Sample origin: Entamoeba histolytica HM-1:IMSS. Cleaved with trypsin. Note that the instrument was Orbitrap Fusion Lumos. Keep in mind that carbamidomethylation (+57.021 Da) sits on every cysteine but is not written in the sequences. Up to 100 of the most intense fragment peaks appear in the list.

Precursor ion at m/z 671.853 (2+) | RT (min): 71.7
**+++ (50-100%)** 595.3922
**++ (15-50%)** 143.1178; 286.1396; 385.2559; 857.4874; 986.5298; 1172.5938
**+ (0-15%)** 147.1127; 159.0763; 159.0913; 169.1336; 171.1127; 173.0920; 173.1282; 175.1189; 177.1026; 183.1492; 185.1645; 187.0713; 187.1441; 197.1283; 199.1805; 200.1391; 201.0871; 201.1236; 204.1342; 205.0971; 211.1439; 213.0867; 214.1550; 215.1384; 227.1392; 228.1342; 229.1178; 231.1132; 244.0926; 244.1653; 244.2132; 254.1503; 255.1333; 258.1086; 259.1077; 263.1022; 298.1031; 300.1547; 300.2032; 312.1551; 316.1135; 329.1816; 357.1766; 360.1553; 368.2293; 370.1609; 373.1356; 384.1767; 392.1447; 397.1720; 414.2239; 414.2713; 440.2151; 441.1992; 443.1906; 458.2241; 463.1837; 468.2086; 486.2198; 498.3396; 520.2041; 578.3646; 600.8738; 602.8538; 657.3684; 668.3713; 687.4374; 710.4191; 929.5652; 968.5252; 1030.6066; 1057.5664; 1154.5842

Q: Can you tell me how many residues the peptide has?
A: 12 residues long.

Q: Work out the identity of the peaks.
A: 175.1189 y1 +R, 385.2559 y3 +PI, 498.3396 y4 +I, 595.3922 y5 +P, 710.4191 y6 +D, 857.4874 y7 +F, 986.5298 y8 +E, 1057.5664 y9 +A, 1172.5938 y10 +D, 171.1127 b2 +GI, 286.1396 b3 +D, 357.1766 b4 +A, 486.2198 b5 +E, 368.2293 y3-NH3, 578.3646 y5-NH3, 968.5252 y8-H2O, 1154.5842 y10-H2O, 468.2086 b5-H2O, 143.1178 a2, 329.1816 a4, 458.2241 a5, 159.0763 DA-CO internal, 173.0920 AE-CO internal, 183.1492 PI-CO internal, 187.0713 DA internal, 201.0871 AE internal, 201.1236 ID-CO internal, 211.1439 PI internal, 213.0867 DP internal, 229.1178 ID internal, 263.1022 FD internal, 298.1031 DAE-H2O internal, 300.1547 IDA internal, 316.1135 DAE internal, 360.1553 FDP internal, 392.1447 EFD internal, 463.1837 DAEF internal

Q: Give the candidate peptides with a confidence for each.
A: GIDAEFDPIPIR
Confidence in the match: 99%

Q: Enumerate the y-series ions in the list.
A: y1, y3, y4, y5, y6, y7, y8, y9 and y10.

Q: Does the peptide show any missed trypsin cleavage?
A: No, none.

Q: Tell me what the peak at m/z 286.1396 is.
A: Assignment for m/z 286.1396: b3, i.e. the first 3 residues (GID), charge 1+.